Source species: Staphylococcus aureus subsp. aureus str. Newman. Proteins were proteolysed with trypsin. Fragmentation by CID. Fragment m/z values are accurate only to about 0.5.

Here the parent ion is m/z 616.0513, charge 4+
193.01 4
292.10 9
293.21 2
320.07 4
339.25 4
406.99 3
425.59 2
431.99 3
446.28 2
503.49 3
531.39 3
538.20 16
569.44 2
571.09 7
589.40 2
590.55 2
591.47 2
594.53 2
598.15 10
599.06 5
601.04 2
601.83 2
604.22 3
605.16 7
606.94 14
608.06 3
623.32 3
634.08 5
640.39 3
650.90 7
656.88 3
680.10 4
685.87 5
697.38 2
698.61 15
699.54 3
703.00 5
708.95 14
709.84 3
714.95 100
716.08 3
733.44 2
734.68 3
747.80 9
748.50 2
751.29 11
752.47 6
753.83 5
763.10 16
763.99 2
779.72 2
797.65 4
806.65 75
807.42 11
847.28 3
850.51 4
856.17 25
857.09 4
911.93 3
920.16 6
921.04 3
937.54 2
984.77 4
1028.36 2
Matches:
1. [+57.0215]-YVSSEQVSEEEINHEREVLK (probable, 85%)
Formula: C104H165N29O40
Precursor mass error: -0.3 ppm
Intensity explained: 65%
Bond coverage: 8 of 19
Source protein: Elongation factor Ts (tsf, A6QGF7)
Species: Staphylococcus aureus
Stretches of unproven order: S3-E5, E11-K20
Peak annotations:
193.01 4 none
292.10 9 a2
293.21 2 none
320.07 4 b2
339.25 4 none
406.99 3 none
425.59 2 none
431.99 3 none
446.28 2 none
503.49 3 none
531.39 3 none
538.20 16 y13+++
569.44 2 none
571.09 7 none
589.40 2 none
590.55 2 none
591.47 2 none
594.53 2 none
598.15 10 b10++
599.06 5 none
601.04 2 none
601.83 2 none
604.22 3 none
605.16 7 none
606.94 14 none
608.06 3 none
623.32 3 b5
634.08 5 y10++
640.39 3 none
650.90 7 none
656.88 3 none
680.10 4 none
685.87 5 none
697.38 2 none
698.61 15 y11++
699.54 3 none
703.00 5 none
708.95 14 y18-H2O+++
709.84 3 none
714.95 100 y18+++
716.08 3 none
733.44 2 none
734.68 3 none
747.80 9 y19+++
748.50 2 none
751.29 11 b6
752.47 6 b6 isotope
753.83 5 none
763.10 16 y12++
763.99 2 none
779.72 2 none
797.65 4 none
806.65 75 y13++
807.42 11 none
847.28 3 none
850.51 4 b7
856.17 25 y14++
857.09 4 none
911.93 3 none
920.16 6 none
921.04 3 none
937.54 2 b8
984.77 4 none
1028.36 2 none